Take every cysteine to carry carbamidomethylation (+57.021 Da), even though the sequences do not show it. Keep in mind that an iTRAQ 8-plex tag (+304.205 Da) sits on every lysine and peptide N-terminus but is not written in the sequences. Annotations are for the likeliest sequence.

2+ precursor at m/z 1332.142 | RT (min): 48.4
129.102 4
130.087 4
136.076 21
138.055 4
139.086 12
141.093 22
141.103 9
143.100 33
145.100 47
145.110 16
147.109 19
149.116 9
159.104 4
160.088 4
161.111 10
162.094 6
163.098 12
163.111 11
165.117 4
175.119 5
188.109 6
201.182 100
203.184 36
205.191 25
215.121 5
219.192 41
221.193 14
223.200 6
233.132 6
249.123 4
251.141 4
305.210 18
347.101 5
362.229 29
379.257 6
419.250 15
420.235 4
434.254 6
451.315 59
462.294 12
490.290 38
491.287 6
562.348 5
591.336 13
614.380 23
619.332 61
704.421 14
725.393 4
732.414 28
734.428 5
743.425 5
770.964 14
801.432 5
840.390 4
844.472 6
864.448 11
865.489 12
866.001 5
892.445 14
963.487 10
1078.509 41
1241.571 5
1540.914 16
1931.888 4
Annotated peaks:
  451.315 y1 +K
  614.380 y2 +Y
  743.425 y3 +E
  844.472 y4 +T
  1931.888 y13
  362.229 b1 +G
  490.290 b2 +Q
  619.332 b3 +E
  732.414 b4 +L
  892.445 b5 +C
  963.487 b6 +A
  1078.509 b7 +D
  1241.571 b8 +Y
  462.294 a2
  591.336 a3
  704.421 a4
  864.448 a5
  347.101 internal CAD
  136.076 imm. Y
  305.210 whole tag
Likeliest peptide: GQELCADYSENTFTEYK (confident, 99%)
Mods: only the fixed ones | Molecular formula: C102[13C]14H175N27[15N]2O40S | Theoretical neutral mass: 2662.2682 Da | Explained intensity: 41% | Bonds covered: 12 of 16 | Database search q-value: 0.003 | Residues the ladder does not order: S9-F13

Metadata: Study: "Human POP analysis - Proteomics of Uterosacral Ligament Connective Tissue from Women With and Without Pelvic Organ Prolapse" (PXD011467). The specimen is from Homo sapiens. Experimental condition: material: uterosacral ligament connective tissue. Digestion of the proteins employed trypsin. Instrument = Q Exactive.